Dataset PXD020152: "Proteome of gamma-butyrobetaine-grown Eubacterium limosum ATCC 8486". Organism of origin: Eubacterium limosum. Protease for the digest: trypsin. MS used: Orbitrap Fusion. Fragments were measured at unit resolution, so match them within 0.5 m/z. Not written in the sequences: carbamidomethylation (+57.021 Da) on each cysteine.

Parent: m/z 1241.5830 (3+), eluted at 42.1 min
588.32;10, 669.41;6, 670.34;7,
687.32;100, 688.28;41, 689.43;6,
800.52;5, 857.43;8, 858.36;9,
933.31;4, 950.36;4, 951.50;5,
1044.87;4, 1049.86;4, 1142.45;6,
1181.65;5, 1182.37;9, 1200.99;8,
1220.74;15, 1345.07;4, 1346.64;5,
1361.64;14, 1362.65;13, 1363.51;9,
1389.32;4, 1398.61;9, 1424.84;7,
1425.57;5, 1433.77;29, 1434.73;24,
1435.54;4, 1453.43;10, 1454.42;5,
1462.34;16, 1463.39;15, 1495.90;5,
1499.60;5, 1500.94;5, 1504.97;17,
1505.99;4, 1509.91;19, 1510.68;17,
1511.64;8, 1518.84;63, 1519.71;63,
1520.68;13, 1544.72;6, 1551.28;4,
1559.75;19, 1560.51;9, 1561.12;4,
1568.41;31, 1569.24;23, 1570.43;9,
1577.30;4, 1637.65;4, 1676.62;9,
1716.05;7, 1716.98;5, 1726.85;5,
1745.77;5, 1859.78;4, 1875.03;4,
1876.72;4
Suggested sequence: M[Oxidation]DVLLPLFDDADPTWELVAM[Oxidation]TCDNAGIPNTVEK, fairly high, 90%
Mods: oxidation on M1 and oxidation on M20
Molecular formula: C162H252N38O56S3
Theoretical neutral mass: 3721.7202 Da
Mass error: +1.9 ppm
Matched intensity: 52%
Cleavages seen: 9 of 32
From protein: Methylcorrinoid:tetrahydrofolate methyltransferase (mtqA, P0DX08)
Residues: 105-137
Observed mass: 3721.727 Da
Peak assignments: 687.32 [y6], 800.52 [y7 +I], 857.43 [y8 +G], 1181.65 [y21^2+], 1568.41 [y28^2+], 588.32 [b5], 1361.64 [b12], 1559.75 [b14 +PT], 1745.77 [b15 +W], 1875.03 [b16 +E], 1398.61 [b24^2+], 1433.77 [b25^2+ +A], 1462.34 [b26^2+ +G], 1518.84 [b27^2+ +I], 669.41 [y6-H2O], 670.34 [y6-NH3], 1424.84 [b25-H2O^2+], 1453.43 [b26-H2O^2+], 1509.91 [b27-H2O^2+], 688.28 [y6 M+1], 1362.65 [b12 M+1]